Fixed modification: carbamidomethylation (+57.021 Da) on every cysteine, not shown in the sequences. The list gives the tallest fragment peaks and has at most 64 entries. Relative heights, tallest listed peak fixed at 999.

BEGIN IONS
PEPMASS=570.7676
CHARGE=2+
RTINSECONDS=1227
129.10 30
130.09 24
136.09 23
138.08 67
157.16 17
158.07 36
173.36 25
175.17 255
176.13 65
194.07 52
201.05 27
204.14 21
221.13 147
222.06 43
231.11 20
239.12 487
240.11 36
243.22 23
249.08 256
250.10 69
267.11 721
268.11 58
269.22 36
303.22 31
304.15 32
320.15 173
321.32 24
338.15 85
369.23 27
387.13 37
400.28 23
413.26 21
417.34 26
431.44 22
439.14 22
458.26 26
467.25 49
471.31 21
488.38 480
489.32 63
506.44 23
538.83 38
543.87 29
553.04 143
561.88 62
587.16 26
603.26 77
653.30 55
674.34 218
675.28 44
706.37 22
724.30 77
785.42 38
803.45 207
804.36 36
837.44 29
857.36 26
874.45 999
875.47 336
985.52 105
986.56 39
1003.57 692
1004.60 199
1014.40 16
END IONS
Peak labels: 874.45 [y8]; 267.11 [b2]; 1003.57 [y9]; 239.12 [a2]; 488.38 [y4]; 875.47 [y8 M+1]; 249.08 [b2-H2O]; 175.17 [y1]; 674.34 [y6]; 803.45 [y7]; 1004.60 [y9 M+1]; 320.15 [b3-H2O]; 985.52 [y9-H2O]; 338.15 [b3]; 724.30 [b7]; 603.26 [y5]; 489.32 [y4 M+1]; 561.88 [precursor-H2O++]; 653.30 [b6]; 467.25 [b4]; 675.28 [y6 M+1]; 785.42 [y7-H2O]; 804.36 [y7 M+1]; 158.07 [y1-NH3]; 304.15 [y2]; 837.44 [b8]; 857.36 [y8-NH3]; 417.34 [y3]; 400.28 [y3-NH3]; 439.14 [a4]; 706.37 [b7-H2O]; 471.31 [y4-NH3]; 157.16 [y1-H2O]
Candidate sequences: {"HEAEADAIER": "almost certain, 99%"}
Modifications: none; Elemental formula: C46H73N15O19; Error: -0.1 ppm; Bond coverage: 9 of 9; Species: Mycolicibacterium smegmatis; Precursor neutral mass: 1139.521 Da

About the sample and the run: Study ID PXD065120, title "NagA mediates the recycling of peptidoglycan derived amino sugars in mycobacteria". Sample origin: Mycolicibacterium smegmatis. Conditions of this sample: material: whole cells; medium: Middlebrook 7H9; time: mid-exponential phase (OD600 0.8); genotype: nagA deletion mutant. The digesting enzyme was trypsin. Recorded on Orbitrap Fusion. Fragment m/z values are accurate only to about 0.5.